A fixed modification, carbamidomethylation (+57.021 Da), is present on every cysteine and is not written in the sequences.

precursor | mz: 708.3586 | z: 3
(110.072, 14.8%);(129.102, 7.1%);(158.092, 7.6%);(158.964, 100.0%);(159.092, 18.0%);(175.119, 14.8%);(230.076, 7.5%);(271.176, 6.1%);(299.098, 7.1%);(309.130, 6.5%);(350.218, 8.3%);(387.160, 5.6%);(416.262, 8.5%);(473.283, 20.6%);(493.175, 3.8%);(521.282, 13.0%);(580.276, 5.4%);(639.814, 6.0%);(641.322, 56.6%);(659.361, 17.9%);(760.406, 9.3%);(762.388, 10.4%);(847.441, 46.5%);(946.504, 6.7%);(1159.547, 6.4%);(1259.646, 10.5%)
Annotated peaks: 175.119 is y1+, 416.262 is y4+, 473.283 is y5+, 659.361 is y6+, 760.406 is y7+, 847.441 is y8+, 946.504 is y9+, 350.218 is b3+, 521.282 is b5+, 762.388 is b8+, 158.092 is y1-NH3+, 271.176 is y2-NH3+, 1159.547 is b12-H2O+, 580.276 is b12-H2O++, 230.076 is int. DN, 309.130 is int. HGN, 110.072 is H immonium, 159.092 is W immonium
Suggested sequence: VIHGNPSGVDNSVSTWGGALR 0.99
Modified residues: none
Elemental formula: C91H143N29O30
Precursor mass error: -0.7 ppm
Intensity explained: 54%
Cleavages seen: 10 of 20
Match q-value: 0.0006
Species: Rattus norvegicus
Order not shown by the fragments: V1-H3, G4-N5, P6-G8, V9-S12, G18-L20

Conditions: The biological material was derived from Rattus norvegicus. The proteins had been digested by trypsin.